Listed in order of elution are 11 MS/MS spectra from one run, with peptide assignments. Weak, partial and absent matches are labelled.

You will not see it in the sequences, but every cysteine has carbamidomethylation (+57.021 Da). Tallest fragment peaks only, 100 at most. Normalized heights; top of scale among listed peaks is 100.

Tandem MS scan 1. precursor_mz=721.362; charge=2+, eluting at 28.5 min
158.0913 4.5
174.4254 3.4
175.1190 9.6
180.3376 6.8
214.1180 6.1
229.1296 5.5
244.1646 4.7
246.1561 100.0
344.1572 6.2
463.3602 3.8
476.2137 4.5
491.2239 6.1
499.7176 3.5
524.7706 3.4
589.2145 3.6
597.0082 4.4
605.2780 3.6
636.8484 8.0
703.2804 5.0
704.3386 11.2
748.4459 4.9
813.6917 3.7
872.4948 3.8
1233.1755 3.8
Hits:
* NYGDSYAVRVAAR 30%
Observed mass: 1440.709 Da
Peak identities:
| m/z | ion |
|---|---|
| 158.09 | y1-NH3 |
| 175.12 | y1 |
| 229.13 | y2-NH3 |
| 246.16 | y2 |

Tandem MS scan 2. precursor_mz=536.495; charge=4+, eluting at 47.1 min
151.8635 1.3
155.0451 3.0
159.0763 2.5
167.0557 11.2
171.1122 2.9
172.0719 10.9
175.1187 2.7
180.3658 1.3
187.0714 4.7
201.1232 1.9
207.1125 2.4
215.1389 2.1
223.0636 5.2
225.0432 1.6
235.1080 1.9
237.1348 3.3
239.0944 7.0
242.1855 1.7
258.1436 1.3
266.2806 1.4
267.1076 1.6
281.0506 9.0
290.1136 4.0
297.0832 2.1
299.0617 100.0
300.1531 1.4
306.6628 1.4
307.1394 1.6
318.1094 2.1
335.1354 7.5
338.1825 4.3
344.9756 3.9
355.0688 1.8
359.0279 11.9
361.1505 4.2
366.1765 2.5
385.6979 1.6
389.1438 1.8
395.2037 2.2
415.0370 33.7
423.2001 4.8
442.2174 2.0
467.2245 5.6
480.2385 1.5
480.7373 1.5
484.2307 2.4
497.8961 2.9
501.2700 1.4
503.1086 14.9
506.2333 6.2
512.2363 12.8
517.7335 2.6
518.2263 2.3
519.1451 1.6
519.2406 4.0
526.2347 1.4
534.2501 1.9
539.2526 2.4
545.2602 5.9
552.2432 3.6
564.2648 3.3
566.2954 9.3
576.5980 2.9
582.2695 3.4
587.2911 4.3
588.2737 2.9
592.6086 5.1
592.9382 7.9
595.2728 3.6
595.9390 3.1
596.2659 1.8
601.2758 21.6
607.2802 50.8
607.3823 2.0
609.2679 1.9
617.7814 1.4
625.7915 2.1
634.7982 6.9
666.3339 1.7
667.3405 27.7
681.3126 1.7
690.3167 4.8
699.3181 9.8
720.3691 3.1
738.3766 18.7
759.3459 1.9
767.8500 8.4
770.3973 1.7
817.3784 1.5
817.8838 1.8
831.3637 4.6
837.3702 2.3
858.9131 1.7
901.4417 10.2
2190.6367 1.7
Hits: no peptide assigned
Observed mass: 2141.951 Da

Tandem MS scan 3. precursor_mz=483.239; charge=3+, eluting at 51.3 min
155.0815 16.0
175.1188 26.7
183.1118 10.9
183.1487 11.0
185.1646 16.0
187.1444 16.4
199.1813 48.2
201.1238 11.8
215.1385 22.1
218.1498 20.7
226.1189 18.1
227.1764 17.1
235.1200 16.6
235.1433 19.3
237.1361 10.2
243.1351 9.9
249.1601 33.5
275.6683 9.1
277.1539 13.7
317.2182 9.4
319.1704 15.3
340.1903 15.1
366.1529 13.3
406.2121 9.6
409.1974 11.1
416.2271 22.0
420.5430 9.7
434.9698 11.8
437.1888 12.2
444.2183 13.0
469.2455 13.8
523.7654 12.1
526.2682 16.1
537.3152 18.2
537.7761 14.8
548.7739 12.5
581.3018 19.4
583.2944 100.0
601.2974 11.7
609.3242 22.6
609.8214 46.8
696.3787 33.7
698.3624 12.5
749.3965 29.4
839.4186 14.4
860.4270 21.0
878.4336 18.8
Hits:
* IYVDCTLGGGGHAK 90%
Elemental formula: C62H98N18O20S | Monoisotopic mass: 1446.6925 Da | Explained intensity: 27% | Bond coverage: 6 of 13 | Observed mass: 1446.695 Da
Peak identities:
| m/z | ion |
|---|---|
| 201.12 | y2-NH3 |
| 218.15 | y2 |
| 249.16 | a2 |
| 277.15 | b2 |
| 469.25 | y5 |
| 526.27 | y6 |
| 583.29 | y7 |
| 696.38 | y8 |

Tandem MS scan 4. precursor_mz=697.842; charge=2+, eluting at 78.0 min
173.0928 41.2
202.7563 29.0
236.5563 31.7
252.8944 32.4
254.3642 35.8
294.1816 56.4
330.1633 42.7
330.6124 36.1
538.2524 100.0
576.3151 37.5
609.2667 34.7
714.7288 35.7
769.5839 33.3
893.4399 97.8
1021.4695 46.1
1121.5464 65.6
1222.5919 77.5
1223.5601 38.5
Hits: unidentified
Observed mass: 1393.669 Da

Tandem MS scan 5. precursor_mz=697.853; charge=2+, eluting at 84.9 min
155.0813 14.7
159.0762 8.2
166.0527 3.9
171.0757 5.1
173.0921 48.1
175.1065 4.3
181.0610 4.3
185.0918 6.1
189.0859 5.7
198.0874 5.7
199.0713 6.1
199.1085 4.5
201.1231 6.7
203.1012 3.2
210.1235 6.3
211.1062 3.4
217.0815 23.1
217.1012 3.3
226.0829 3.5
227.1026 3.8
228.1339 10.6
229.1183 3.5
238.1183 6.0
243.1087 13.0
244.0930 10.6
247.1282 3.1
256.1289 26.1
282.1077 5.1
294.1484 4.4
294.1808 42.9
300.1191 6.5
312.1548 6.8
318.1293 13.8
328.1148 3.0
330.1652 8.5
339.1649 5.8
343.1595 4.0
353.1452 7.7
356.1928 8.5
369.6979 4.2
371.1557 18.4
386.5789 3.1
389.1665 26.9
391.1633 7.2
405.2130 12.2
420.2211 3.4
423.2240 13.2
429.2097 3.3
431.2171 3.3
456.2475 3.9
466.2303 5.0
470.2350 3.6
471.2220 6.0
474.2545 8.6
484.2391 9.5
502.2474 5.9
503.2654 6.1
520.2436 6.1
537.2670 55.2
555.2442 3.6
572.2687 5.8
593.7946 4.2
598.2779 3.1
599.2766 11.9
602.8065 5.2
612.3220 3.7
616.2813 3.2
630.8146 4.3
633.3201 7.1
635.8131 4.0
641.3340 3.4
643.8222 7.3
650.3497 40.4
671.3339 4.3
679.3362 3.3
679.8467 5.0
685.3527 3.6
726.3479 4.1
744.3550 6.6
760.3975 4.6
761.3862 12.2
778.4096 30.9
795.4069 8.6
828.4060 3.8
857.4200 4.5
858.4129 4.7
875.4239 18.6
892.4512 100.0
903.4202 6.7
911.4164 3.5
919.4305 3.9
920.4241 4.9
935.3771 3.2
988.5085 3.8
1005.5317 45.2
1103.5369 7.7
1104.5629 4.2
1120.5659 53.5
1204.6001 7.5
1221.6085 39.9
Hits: unidentified
Observed mass: 1393.691 Da
A peptide near this m/z would explain some peaks: ATTDLNQINEFK, charge 2, m/z 697.35; its peaks: b2 173.09, y2 294.18, b4 389.17, y3 423.22, b5 502.25, y4 537.27, y5 650.35, b7 744.36, y6 778.41, y7 892.45, y8 1005.53, y9 1120.57, y10 1221.61

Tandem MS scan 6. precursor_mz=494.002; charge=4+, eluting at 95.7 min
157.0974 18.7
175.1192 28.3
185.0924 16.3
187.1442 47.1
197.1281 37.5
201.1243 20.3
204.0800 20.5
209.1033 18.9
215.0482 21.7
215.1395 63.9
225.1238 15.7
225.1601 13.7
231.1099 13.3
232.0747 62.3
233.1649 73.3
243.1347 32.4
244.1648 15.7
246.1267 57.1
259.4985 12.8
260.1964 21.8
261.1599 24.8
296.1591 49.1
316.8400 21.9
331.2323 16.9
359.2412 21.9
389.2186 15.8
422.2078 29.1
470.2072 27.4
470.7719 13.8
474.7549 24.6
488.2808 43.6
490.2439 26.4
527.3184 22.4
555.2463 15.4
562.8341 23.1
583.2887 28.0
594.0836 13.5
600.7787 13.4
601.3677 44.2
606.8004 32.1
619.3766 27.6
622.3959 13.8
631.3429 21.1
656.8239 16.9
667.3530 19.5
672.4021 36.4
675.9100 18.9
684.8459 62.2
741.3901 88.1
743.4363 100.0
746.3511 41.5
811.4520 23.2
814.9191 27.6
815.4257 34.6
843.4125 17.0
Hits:
* ACIFIGVHCHYANVALK 90%
Elemental formula: C89H137N25O22S2 | Monoisotopic mass: 1971.9811 Da | Explained intensity: 23% | Bond coverage: 7 of 16 | Observed mass: 1971.979 Da
Peak identities:
| m/z | ion |
|---|---|
| 204.08 | a2 |
| 232.07 | b2 |
| 260.20 | y2 |
| 331.23 | y3 |
| 527.32 | y5-NH3 |
| 606.80 | y10++ |
| 684.85 | y12++ |
| 741.39 | y13++ |
| 814.92 | y14++ |
| 815.43 | y14++ 13C |

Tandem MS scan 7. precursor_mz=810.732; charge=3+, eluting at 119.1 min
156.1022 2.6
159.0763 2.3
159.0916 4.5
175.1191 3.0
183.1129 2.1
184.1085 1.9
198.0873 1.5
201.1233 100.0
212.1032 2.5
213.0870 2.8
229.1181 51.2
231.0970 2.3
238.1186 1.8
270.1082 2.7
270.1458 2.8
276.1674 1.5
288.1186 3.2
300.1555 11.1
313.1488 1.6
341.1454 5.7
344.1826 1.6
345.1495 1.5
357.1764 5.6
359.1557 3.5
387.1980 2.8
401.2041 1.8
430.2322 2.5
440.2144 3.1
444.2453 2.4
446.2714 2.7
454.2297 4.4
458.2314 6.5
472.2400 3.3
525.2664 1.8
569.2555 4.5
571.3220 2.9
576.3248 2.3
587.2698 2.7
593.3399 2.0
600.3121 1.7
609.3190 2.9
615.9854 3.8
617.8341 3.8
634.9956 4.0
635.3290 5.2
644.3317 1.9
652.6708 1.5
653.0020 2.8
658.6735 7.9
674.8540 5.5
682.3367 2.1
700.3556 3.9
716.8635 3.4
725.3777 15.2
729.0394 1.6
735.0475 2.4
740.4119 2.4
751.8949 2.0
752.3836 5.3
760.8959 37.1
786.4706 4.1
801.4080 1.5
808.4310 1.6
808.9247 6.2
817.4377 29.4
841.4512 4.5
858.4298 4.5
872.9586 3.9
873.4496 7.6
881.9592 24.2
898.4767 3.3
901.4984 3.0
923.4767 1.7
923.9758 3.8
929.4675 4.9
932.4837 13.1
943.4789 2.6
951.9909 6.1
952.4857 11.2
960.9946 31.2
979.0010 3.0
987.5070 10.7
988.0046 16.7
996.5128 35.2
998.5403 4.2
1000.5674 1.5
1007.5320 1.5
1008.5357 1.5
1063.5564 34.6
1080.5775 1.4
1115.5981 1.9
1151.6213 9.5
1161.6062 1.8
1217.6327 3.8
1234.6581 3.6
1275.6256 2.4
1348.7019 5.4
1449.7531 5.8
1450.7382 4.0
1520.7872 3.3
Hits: unknown
Observed mass: 2429.174 Da
A peptide near this m/z would explain some peaks: TGWCDVDPLTLQSK, charge 2, m/z 810.39; its peaks: b2 159.08, y7 786.47, y8 901.50, y9 1000.57, y10 1115.60, y11 1275.63

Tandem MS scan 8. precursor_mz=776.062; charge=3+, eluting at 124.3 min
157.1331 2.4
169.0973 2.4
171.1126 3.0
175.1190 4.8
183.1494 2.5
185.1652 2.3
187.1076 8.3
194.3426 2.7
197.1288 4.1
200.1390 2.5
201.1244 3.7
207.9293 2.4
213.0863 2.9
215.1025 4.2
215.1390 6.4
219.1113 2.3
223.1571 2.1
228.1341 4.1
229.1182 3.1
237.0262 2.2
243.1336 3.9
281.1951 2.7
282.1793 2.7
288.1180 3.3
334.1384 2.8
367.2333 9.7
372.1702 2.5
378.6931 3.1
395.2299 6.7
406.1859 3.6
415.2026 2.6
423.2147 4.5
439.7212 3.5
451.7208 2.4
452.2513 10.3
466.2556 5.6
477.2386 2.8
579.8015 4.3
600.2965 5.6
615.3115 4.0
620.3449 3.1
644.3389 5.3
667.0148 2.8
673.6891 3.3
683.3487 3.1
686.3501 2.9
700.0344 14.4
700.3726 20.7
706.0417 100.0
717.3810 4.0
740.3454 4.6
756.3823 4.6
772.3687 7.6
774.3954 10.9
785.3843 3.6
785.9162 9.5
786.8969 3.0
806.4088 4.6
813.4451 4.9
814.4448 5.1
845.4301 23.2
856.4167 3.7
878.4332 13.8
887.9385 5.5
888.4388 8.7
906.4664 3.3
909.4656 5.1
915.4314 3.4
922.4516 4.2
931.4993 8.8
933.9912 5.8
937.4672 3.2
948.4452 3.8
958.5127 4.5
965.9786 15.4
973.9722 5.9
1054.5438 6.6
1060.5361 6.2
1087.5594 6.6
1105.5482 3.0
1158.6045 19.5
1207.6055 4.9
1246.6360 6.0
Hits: not identified
Observed mass: 2325.164 Da

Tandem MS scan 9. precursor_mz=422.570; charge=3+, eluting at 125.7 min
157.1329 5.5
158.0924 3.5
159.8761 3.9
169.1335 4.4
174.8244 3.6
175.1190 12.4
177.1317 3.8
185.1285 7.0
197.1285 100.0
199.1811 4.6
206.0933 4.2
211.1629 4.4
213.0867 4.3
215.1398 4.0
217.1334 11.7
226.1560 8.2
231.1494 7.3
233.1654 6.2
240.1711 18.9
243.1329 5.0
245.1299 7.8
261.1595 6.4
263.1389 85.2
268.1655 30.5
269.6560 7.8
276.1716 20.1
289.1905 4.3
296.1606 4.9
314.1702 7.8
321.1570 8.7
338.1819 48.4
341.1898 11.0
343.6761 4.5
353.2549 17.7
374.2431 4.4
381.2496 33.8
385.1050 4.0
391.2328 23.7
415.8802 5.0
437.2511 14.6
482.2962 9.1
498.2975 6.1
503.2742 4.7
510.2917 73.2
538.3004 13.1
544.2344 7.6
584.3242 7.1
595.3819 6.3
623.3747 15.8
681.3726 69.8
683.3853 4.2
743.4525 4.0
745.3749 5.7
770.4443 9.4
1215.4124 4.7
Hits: unknown
Observed mass: 1264.688 Da

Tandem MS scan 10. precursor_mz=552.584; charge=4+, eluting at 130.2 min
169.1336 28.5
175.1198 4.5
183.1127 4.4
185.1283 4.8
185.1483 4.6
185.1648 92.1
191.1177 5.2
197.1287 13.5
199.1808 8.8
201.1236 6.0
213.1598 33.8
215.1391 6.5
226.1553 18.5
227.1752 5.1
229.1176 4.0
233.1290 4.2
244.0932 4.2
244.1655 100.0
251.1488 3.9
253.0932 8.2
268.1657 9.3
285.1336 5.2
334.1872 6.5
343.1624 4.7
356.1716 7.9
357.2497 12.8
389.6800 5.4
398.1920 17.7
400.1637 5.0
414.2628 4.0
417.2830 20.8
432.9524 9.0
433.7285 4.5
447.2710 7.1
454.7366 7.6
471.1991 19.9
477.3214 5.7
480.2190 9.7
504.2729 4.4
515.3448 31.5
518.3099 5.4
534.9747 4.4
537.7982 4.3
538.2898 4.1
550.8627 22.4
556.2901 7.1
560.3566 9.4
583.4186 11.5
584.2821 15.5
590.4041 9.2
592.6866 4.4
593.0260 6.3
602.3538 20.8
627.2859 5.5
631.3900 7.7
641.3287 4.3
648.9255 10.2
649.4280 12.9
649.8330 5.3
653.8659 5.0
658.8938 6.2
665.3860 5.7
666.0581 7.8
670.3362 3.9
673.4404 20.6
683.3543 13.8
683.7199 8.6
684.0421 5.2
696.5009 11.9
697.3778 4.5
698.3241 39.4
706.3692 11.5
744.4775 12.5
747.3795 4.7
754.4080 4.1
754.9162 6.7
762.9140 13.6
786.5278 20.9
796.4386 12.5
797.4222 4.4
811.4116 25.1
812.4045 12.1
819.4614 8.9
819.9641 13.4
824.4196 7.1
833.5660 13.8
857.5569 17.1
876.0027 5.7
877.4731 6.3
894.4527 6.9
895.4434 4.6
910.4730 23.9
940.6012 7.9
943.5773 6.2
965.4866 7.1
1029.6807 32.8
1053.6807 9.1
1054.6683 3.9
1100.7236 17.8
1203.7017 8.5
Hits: not identified
Observed mass: 2206.307 Da

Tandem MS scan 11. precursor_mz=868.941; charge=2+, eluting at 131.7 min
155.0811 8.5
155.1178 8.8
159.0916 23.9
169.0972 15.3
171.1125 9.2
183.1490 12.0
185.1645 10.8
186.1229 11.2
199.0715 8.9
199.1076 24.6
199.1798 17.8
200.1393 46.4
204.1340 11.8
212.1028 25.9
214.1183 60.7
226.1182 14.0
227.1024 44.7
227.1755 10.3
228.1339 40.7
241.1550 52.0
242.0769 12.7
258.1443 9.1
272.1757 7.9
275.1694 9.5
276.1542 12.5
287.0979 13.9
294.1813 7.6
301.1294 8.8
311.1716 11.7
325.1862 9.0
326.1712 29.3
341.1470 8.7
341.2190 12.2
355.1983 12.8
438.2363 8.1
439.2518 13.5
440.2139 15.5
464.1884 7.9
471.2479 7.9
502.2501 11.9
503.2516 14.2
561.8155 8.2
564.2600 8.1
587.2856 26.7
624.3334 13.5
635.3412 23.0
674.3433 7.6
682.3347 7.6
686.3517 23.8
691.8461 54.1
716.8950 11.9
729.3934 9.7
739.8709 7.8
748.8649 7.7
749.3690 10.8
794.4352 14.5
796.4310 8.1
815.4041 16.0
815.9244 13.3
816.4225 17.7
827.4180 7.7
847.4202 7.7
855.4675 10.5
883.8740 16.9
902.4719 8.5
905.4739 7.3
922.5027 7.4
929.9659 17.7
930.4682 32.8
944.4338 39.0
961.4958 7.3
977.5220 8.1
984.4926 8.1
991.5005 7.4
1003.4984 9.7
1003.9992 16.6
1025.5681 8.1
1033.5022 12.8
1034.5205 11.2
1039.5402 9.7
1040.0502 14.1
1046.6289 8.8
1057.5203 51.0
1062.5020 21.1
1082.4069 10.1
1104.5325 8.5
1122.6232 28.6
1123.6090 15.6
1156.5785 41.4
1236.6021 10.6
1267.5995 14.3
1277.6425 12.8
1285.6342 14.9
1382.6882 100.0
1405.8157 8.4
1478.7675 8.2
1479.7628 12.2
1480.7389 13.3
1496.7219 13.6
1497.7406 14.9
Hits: unassigned
Observed mass: 1735.867 Da

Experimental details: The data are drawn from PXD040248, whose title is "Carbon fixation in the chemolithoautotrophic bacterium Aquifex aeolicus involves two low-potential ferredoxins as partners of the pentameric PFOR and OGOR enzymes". Source species: Aquifex aeolicus. The sample: strain: VF5; material: cells; medium: SME mineral medium with H2/CO2 and thiosulfate; time: late exponential phase; extract: soluble fraction. enzyme=trypsin. The instrument in this experiment was Q Exactive; ions were fragmented by HCD.